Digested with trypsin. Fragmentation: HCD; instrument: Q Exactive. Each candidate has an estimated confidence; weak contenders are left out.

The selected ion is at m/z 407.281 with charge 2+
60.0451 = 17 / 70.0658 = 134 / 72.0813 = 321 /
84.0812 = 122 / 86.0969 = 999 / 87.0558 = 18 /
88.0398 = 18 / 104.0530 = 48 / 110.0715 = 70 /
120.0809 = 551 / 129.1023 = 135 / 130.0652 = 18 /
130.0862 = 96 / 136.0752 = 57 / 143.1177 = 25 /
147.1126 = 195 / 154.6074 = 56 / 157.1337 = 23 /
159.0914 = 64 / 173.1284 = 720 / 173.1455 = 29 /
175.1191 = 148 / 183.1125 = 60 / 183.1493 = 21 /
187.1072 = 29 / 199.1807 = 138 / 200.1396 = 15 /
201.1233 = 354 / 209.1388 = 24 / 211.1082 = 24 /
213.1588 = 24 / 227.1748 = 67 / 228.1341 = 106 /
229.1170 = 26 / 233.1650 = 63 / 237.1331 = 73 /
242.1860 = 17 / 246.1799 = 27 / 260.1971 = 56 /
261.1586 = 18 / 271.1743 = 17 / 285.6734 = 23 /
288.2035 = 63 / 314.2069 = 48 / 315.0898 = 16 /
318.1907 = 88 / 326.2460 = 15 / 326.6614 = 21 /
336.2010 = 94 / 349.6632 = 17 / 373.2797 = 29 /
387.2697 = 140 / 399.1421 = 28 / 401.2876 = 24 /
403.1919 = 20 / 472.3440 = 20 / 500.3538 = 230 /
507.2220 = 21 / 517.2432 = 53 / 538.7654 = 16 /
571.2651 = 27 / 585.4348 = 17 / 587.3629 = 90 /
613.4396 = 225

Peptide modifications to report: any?
No modification to report.

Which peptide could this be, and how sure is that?
SLLLVLR, probability 0.98

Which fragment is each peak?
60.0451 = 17 [a1] / 70.0658 = 134 [n/a] / 72.0813 = 321 [immonium V] /
84.0812 = 122 [n/a] / 86.0969 = 999 [immonium L/I] / 87.0558 = 18 [n/a] /
88.0398 = 18 [n/a] / 104.0530 = 48 [n/a] / 110.0715 = 70 [n/a] /
120.0809 = 551 [n/a] / 129.1023 = 135 [n/a] / 130.0652 = 18 [n/a] /
130.0862 = 96 [n/a] / 136.0752 = 57 [n/a] / 143.1177 = 25 [n/a] /
147.1126 = 195 [n/a] / 154.6074 = 56 [n/a] / 157.1337 = 23 [n/a] /
159.0914 = 64 [n/a] / 173.1284 = 720 [a2] / 173.1455 = 29 [n/a] /
175.1191 = 148 [y1] / 183.1125 = 60 [b2-H2O] / 183.1493 = 21 [n/a] /
187.1072 = 29 [n/a] / 199.1807 = 138 [internal LL-CO] / 200.1396 = 15 [n/a] /
201.1233 = 354 [b2] / 209.1388 = 24 [n/a] / 211.1082 = 24 [n/a] /
213.1588 = 24 [internal LV] / 227.1748 = 67 [internal LL] / 228.1341 = 106 [n/a] /
229.1170 = 26 [n/a] / 233.1650 = 63 [n/a] / 237.1331 = 73 [n/a] /
242.1860 = 17 [n/a] / 246.1799 = 27 [n/a] / 260.1971 = 56 [n/a] /
261.1586 = 18 [n/a] / 271.1743 = 17 [y2-NH3] / 285.6734 = 23 [n/a] /
288.2035 = 63 [y2] / 314.2069 = 48 [b3] / 315.0898 = 16 [n/a] /
318.1907 = 88 [n/a] / 326.2460 = 15 [internal LLV] / 326.6614 = 21 [n/a] /
336.2010 = 94 [n/a] / 349.6632 = 17 [n/a] / 373.2797 = 29 [n/a] /
387.2697 = 140 [y3] / 399.1421 = 28 [n/a] / 401.2876 = 24 [n/a] /
403.1919 = 20 [n/a] / 472.3440 = 20 [n/a] / 500.3538 = 230 [y4] /
507.2220 = 21 [n/a] / 517.2432 = 53 [n/a] / 538.7654 = 16 [n/a] /
571.2651 = 27 [n/a] / 585.4348 = 17 [n/a] / 587.3629 = 90 [n/a] /
613.4396 = 225 [y5]